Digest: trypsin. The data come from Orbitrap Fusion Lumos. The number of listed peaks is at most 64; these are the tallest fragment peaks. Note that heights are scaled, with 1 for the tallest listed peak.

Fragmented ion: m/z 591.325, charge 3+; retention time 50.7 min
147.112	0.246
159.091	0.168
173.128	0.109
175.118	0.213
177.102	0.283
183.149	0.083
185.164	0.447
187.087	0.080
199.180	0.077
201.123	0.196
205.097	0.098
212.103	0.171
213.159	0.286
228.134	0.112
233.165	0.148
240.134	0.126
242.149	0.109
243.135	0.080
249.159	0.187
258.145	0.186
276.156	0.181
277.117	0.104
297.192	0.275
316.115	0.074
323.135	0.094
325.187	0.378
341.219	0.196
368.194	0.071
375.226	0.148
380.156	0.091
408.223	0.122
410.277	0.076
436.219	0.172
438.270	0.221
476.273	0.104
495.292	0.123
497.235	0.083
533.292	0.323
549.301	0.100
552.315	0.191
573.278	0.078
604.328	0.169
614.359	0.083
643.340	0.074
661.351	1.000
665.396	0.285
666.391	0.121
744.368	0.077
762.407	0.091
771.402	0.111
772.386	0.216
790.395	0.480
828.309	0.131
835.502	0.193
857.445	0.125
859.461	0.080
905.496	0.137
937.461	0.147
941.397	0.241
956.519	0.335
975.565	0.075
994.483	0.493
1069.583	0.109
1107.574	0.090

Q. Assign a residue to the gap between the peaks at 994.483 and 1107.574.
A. The separation is 113.091, consistent with leucine or isoleucine (L/I) at residue mass 113.084.

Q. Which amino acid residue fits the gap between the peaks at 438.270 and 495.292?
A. The step is 57.022; glycine (G) has residue mass 57.021 and matches it.

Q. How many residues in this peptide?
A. It contains 18 residues.

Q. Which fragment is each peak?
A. 661.35 [y7] | 994.48 [y10] | 790.40 [y8] | 185.16 [a2] | 325.19 [int VQP] | 533.29 [y5] | 213.16 [b2] | 665.40 [b7] | 177.10 [int GF-28] | 147.11 [y1] | 438.27 [b4] | 772.39 [y8-18] | 341.22 [b3] | 201.12 [int TV] | 835.50 [b9] | 552.32 [b6] | 258.15 [y2-18] | 276.16 [y2] | 212.10 [int PGG] | 604.33 [y6] | 375.23 [y3] | 937.46 [y9] | 495.29 [b5] | 228.13 [int VQ] | 771.40 [y16-18^2] | 173.13 [int TV-28] | 277.12 [int FE] | 476.27 [y4] | 205.10 [int GF] | 1107.57 [y11] | 410.28 [a4] | 643.34 [y7-18]

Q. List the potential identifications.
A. LVQPGGILGFEGAGTVEK
Reliability: confident, 99%

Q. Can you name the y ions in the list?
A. y1, y2, y3, y4, y5, y6, y7, y8, y9, y10 and y11.

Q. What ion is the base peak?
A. The signal at m/z 661.351 corresponds to y7, namely the last 7 residues (GAGTVEK), charge 1+.